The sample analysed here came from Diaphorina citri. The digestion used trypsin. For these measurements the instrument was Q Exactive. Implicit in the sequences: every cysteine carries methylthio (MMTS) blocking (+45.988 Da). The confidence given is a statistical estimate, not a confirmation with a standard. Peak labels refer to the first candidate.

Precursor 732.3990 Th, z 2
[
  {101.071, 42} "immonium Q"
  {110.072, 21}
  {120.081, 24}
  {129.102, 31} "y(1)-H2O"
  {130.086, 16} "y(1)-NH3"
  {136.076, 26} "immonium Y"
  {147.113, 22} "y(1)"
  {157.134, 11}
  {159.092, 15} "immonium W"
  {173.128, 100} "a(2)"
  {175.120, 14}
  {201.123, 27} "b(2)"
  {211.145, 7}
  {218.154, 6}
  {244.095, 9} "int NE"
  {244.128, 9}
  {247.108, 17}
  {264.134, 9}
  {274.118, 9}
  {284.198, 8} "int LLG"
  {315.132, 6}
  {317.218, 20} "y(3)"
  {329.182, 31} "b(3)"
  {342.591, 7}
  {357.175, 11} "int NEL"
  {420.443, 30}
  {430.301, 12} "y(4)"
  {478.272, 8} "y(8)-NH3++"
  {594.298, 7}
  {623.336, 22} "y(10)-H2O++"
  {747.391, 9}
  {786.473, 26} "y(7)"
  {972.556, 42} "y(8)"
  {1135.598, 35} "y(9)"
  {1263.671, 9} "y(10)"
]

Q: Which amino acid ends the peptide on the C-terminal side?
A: K, that is, lysine.

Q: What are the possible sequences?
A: {"SIQYWNELLGLK": "99%"}

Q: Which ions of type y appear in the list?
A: y1, y3, y4, y7, y8, y9 and y10.

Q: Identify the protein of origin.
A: Glyoxalase domain-containing protein 4 (LOC103508248, A0A1S4EAF3), residues 109 to 120 (other genes whose proteins hold it: 1).